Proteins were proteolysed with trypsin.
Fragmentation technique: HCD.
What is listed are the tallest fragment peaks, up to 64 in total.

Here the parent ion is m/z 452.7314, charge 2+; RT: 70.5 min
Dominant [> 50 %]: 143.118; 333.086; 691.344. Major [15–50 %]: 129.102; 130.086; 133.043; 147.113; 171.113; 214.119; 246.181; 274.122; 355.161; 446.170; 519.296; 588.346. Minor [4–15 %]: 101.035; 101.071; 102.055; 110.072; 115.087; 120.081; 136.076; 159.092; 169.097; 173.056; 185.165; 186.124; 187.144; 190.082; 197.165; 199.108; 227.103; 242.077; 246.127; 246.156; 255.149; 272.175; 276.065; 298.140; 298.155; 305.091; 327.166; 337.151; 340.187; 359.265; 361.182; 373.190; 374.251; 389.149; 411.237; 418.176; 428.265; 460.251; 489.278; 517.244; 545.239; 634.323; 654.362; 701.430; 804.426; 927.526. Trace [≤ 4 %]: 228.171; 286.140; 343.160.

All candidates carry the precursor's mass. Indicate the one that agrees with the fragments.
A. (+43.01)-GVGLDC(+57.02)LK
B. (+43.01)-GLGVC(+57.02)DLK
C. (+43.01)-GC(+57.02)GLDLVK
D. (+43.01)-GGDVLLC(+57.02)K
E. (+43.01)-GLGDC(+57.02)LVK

Answer: E ((+43.01)-GLGDC(+57.02)LVK). Matched ions (b and y): 3 for A, 6 for B, 5 for C, 3 for D and 9 for E.

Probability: 85%
Peak labels: 691.344 -> y_6 | 333.086 -> internal GDC(+57.02) | 129.102 -> y_1-H2O | 147.113 -> y_1 | 446.170 -> internal LGDC(+57.02) | 130.086 -> y_1-NH3 | 246.181 -> y_2 | 519.296 -> y_4 | 133.043 -> Imm-C(cam) | 214.119 -> b_2 | 101.035 -> b_1 | 186.124 -> a_2 | 634.323 -> y_5 | 359.265 -> y_3 | 389.149 -> internal DC(+57.02)L | 373.190 -> internal C(+57.02)LV | 804.426 -> y_7 | 228.171 -> y_2-H2O | 286.140 -> internal LGD